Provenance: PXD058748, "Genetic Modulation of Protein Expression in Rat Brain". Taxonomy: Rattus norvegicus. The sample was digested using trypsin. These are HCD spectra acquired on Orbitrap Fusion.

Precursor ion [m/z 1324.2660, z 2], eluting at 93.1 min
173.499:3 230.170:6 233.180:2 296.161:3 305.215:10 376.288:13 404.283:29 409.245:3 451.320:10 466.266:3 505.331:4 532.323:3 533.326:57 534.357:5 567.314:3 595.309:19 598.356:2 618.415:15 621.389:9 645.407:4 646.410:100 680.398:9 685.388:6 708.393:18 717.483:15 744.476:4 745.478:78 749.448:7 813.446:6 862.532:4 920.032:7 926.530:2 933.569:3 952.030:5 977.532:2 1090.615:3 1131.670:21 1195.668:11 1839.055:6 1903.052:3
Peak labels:
| m/z | ion |
|---|---|
| 451.320 | y1 +K[TMTpro] |
| 598.356 | y2 +M[Oxidation] |
| 685.388 | y3 +S |
| 813.446 | y4 +Q |
| 926.530 | y5 +I |
| 1195.668 | y8 +PTA |
| 1903.052 | y15 |
| 952.030 | y15^2+ |
| 404.283 | b1 +[TMTpro]-V |
| 533.326 | b2 +E |
| 646.410 | b3 +L |
| 745.478 | b4 +V |
| 534.357 | y2-64 |
| 621.389 | y3-64 |
| 749.448 | y4-64 |
| 862.532 | y5-64 |
| 933.569 | y6-64 |
| 1131.670 | y8-64 |
| 1839.055 | y15-64 |
| 920.032 | y15-64^2+ |
| 376.288 | a1 |
| 505.331 | a2 |
| 618.415 | a3 |
| 717.483 | a4 |
| 296.161 | internal PPT |
| 409.245 | internal PPTL |
| 466.266 | internal PPTLG |
| 595.309 | internal PPTLGE |
| 305.215 | cleaved tag |
Proposed peptide: [TMTpro]-VELVPPTLGEIPTAIQSM[Oxidation]K[TMTpro]
Conf.: 99%
Mods: a TMTpro tag on the N-terminus, oxidation on M18 and a TMTpro tag on K19 | Formula: C107[13C]14H205N23[15N]4O35S | Monoisotopic mass: 2646.5163 Da | Backbone bonds with an ion: 10 of 18 | Neutral mass: 2646.517 Da | Order not fixed by the main ion series: P5-I11, P12-A14